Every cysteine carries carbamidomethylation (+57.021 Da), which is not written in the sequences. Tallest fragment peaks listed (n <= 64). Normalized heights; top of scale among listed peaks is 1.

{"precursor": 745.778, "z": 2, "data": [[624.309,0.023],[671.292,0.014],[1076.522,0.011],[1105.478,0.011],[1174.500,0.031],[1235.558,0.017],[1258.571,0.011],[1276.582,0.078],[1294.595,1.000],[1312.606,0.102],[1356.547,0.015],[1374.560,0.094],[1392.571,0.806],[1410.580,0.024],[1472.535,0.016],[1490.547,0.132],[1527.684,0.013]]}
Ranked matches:
1. SMS[Phospho]RTGS[Phospho]FGSTGR 0.45
2. S[Phospho]MSRTGS[Phospho]FGSTGR 0.15
3. SMS[Phospho]RT[Phospho]GSFGSTGR 0.15
4. S[Phospho]MSRT[Phospho]GSFGSTGR 0.05
The peaks do not settle the modification site.
Measured neutral mass: 1489.541 Da
Matched peaks, assuming the first:
624.309 y6
1105.478 y10
1174.500 y11-98
1490.547 prec

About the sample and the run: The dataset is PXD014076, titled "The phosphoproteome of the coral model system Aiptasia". Sample source (organism): Exaiptasia diaphana. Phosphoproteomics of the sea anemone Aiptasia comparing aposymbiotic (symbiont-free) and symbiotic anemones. Sample conditions: material: whole anemones; extract: TiO2 phosphopeptide enrichment after high pH fractionation. The protease used was trypsin. The peak lists were processed by MaxQuant, which moves fragments of known charge to their 1+ m/z.